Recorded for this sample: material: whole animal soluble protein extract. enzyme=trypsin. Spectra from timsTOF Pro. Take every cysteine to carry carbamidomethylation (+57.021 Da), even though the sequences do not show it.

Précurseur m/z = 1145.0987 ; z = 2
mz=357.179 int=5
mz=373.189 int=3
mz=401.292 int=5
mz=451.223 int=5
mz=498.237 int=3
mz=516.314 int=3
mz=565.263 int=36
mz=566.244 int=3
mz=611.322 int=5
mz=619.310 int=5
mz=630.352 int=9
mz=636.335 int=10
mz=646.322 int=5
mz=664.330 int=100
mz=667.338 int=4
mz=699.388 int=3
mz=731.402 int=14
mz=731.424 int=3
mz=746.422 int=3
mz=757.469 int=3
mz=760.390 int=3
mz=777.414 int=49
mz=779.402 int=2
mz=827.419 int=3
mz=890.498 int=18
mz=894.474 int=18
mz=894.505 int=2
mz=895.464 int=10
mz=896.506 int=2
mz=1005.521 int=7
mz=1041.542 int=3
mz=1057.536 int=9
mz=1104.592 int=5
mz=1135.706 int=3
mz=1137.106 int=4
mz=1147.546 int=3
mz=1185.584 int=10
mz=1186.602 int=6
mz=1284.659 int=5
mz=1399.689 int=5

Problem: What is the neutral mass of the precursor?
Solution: That works out to 2288.183 Da: (m/z − 1.00728) × 2.

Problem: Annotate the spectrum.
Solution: [(401.29, "y3"), (516.31, "y4"), (630.35, "y5"), (731.40, "y6"), (894.47, "y7"), (1057.54, "y8"), (1185.58, "y9"), (1284.66, "y10"), (1399.69, "y11"), (451.22, "b4"), (565.26, "b5"), (664.33, "b6"), (777.41, "b7"), (890.50, "b8"), (1005.52, "b9"), (1104.59, "b10"), (646.32, "b6-H2O"), (760.39, "b7-NH3"), (636.34, "a6"), (357.18, "int(IEN)")]

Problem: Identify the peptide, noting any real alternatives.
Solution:
  [-17.0265]-QPIENVLLDVQYYTNDIIR | high, 99%

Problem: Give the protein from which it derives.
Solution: Maltase (D4NWE4), residues 113 to 131; number of other genes with the same peptide: 1.

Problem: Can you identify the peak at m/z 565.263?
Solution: At m/z 565.263: b5, corresponding to the first 5 residues (QPIEN), charge 1+.